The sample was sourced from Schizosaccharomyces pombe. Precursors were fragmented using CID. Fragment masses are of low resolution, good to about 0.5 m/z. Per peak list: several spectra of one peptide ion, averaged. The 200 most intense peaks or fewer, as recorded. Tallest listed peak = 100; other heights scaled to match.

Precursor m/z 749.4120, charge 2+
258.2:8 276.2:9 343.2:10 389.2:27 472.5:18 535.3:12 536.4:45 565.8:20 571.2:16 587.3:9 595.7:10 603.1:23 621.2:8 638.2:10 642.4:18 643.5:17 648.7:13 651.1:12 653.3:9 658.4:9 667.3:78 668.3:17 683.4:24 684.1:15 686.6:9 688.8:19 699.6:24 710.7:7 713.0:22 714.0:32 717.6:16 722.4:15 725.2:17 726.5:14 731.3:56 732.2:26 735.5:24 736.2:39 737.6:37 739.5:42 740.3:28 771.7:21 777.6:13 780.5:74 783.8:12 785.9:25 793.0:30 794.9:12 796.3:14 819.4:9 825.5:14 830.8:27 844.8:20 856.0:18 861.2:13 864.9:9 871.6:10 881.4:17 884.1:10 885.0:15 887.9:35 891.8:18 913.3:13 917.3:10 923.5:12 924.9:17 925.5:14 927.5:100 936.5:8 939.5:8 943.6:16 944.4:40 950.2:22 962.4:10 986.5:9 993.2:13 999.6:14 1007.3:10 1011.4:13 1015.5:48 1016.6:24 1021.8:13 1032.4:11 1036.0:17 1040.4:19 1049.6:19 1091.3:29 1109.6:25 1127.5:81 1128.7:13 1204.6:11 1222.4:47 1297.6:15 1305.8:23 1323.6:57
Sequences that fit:
1) SIGISIFLMM[Oxidation]ITR (98%)
Calculated monoisotopic mass: 1496.8095 Da | Share of listed intensity explained: 32% | Organism: Schizosaccharomyces pombe | Order not fixed by the main ion series: S1-I2
Marked peaks:
- 258.2: b3
- 276.2: y2
- 343.2: a4
- 389.2: y3
- 536.4: y4
- 571.2: b6
- 667.3: y5
- 668.3: y5+i
- 780.5: y6
- 927.5: y7
- 962.4: b9
- 1040.4: y8
- 1109.6: b10 or y9-18
- 1127.5: y9
- 1128.7: y9+i
- 1204.6: b11-18
- 1222.4: b11
- 1297.6: y11
- 1323.6: b12